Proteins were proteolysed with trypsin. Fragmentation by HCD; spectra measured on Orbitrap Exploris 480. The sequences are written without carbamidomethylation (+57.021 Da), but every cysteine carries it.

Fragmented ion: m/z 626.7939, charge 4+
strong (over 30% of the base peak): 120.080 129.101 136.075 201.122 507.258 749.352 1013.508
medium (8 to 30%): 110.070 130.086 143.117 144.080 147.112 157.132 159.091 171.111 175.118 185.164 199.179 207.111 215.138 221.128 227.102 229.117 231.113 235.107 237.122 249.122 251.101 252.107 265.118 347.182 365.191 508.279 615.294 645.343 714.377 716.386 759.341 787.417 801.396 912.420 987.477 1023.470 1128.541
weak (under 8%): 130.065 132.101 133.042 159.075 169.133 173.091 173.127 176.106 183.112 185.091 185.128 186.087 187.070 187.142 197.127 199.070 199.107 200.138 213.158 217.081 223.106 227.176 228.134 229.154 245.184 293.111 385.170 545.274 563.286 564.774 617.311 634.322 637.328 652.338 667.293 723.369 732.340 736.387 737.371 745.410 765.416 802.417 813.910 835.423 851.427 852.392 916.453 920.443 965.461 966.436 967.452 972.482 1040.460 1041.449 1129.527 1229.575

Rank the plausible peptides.
HNIPTADYESFTDPEAAHAYVR
Confidence: confident

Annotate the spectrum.
ion	m/z
immonium H	110.070
immonium F	120.080
immonium Y	136.075
int. AD-CO	159.075
int. PT-CO	171.111
int. TA	173.091
y1+	175.118
int. AD	187.070
int. ES-H2O	199.070
int. PT	199.107
int. NI-CO	200.138
int. SF-CO	207.111
int. ES	217.081
int. FT-CO	221.128
int. PE	227.102
int. NI	228.134
int. FT-H2O	231.113
int. SF	235.107
int. FT	249.122
b2+	252.107
int. YE-CO	265.118
int. YE	293.111
b3-H2O+	347.182
b3+	365.191
int. PTAD	385.170
y9++	507.258
y4+	508.279
b5-H2O+	545.274
b5+	563.286
y10++	564.774
y11++	615.294
b6-NH3+	617.311
b6+	634.322
y5+	645.343
y6+	716.386
y13++	732.340
b7+	749.352
y7+	787.417
b8+	912.420
y8+	916.453
y9+	1013.508
b9-H2O+	1023.470
b9+	1041.449
y10+	1128.541
y11+	1229.575